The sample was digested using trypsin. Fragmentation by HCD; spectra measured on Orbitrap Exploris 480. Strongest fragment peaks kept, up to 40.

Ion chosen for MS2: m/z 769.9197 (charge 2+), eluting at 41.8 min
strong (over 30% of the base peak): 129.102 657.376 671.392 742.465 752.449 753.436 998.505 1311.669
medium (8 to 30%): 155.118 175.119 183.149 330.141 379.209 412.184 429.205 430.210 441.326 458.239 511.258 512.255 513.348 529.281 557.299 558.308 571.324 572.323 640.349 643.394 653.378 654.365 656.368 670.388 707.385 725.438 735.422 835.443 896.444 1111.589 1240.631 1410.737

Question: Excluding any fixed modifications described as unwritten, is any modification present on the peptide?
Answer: No.

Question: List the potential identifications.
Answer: {"KVAEIYQGTGIFGR": "99%"}

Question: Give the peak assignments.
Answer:
y1 175.119
y3 379.209
y7 707.385
y8 835.443
y9 998.505
y10 1111.589
y11 1240.631
y12 1311.669
y13 1410.737

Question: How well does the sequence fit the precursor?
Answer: The mass error is -0.3 ppm, as the calculated m/z is 769.9199.